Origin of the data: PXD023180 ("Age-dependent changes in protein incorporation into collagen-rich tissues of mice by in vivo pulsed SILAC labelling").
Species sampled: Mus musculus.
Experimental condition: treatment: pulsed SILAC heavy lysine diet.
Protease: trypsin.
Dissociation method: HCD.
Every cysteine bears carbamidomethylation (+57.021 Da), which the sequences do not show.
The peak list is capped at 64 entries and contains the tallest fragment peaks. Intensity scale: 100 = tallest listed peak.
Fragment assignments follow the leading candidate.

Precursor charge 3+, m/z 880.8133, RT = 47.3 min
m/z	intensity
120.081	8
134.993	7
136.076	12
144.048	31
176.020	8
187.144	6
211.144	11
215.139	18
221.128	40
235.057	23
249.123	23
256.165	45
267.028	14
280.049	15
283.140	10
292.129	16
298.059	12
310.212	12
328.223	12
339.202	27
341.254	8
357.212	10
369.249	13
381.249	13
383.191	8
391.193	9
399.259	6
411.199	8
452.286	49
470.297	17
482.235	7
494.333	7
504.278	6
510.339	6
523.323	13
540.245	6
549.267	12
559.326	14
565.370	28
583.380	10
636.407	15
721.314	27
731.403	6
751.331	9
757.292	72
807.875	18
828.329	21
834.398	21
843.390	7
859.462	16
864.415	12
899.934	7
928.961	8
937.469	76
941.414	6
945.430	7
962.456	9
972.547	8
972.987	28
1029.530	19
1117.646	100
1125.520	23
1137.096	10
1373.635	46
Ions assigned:
y3^2 +LIK	187.144
y4 +H	510.339
y9	1117.646
y9^2	559.326
y17^2	972.987
y18^2 +L	1029.530
b3 +AAL	256.165
b4 +L	369.249
b5 +T	470.297
b6 +I	583.380
b5-H2O	452.286
b6-H2O	565.370
a4	341.254
int. PGQ	283.140
int. LLT-H2O	310.212
int. LLT	328.223
int. LAPG	339.202
int. ALLT	399.259
int. PGQQ	411.199
int. PGQQA	482.235
Top hit: AALLTILAPGQQACDPRPQEHLIK (0.90)
Precursor mass error: -1.4 ppm; Explained intensity: 36%; Bond coverage: 8 of 23; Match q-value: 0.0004; Protein match: Cartilage intermediate layer protein 2 (Cilp2, D3Z7H8); Protein's organism: Mus musculus; Observed mass: 2639.418 Da; Order not fixed by the main ion series: A1-L3, A8-D15, P16-E20, L22-K24